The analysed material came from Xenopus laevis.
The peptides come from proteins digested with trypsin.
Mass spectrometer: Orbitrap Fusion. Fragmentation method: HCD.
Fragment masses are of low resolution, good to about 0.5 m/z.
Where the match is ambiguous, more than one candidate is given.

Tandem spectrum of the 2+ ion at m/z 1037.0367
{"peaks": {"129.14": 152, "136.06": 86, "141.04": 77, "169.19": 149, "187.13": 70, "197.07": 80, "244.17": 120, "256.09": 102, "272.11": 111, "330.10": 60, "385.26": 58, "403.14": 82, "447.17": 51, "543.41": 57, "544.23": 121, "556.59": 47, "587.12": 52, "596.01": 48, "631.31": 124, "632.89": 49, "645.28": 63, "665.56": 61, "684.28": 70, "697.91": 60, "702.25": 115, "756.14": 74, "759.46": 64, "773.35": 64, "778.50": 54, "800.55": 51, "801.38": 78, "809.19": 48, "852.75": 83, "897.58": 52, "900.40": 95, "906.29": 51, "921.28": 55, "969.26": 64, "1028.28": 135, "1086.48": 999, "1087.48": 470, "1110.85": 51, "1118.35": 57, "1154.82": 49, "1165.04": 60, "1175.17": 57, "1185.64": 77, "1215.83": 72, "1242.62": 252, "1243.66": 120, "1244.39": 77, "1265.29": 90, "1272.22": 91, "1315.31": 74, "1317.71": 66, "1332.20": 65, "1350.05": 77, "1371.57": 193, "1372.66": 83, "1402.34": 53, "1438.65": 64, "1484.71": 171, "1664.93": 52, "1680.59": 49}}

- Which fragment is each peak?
  272.11 is y2, 631.31 is y5, 759.46 is y6, 1086.48 is y9, 544.23 is y9 2+, 1242.62 is y11, 1371.57 is y12, 1484.71 is y13, 187.13 is b2, 702.25 is b7, 169.19 is b2-H2O, 684.28 is b7-H2O, 256.09 is a3, 1028.28 is precursor-H2O 2+, 136.06 is imm. Y, 1087.48 is y9 13C, 1243.66 is y11 13C, 1372.66 is y12 13C

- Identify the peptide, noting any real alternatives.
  {"SVPASFLEGVPTEQPYVPR": "99%"}

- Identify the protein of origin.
  TRAF-type zinc finger domain-containing protein 1 (trafd1.L, A0A1L8I1A6), residues 511 to 529.

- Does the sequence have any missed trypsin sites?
  No site was missed.